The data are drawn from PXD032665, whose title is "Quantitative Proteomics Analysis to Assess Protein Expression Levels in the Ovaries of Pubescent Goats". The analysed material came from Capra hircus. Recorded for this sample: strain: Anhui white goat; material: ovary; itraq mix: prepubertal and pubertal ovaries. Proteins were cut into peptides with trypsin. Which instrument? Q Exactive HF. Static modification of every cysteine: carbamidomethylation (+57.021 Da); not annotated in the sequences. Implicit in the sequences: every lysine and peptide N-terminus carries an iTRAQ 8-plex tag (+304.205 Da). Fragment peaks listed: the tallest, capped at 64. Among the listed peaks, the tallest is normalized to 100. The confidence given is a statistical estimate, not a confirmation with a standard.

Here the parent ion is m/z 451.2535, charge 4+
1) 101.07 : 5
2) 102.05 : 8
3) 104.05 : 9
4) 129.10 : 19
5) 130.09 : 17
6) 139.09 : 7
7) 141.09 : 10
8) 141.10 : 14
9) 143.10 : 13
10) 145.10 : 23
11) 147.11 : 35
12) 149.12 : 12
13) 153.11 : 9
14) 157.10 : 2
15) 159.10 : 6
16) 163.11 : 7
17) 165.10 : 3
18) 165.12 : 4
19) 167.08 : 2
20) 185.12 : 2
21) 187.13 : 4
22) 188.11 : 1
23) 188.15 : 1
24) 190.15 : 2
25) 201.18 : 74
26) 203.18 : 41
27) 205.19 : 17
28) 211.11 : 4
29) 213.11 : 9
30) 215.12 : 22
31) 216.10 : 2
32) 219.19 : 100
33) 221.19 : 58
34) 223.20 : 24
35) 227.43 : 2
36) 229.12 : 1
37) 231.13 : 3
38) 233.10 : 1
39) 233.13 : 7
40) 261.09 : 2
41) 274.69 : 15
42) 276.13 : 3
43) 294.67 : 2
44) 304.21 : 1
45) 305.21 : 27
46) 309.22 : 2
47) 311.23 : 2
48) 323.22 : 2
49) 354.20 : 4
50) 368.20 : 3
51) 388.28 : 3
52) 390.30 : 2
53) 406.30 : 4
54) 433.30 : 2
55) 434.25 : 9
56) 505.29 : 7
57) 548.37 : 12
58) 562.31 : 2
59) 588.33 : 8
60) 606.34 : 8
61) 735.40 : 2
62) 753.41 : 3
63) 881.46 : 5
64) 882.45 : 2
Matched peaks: y2 +PK (548.37); y2^2+ (274.69); b1 +E (434.25); b2 +A (505.29); b3 +T (606.34); b4 +F (753.41); b5 +Q (881.46); y1-H2O (433.30); b3-H2O (588.33); b4-H2O (735.40); immonium Q (101.07); immonium E (102.05); immonium M (104.05); tag ion (305.21)
Possible identities:
- EATFQMELPK (good, 90%)
Modifications: only the fixed ones | Chemical formula: C67[13C]14H132N18[15N]2O23S | Precursor mass error: -3.1 ppm | Matched intensity: 17% | Bond coverage: 6 of 9 | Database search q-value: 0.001 | Order not shown by the fragments: M6-L8, P9-K10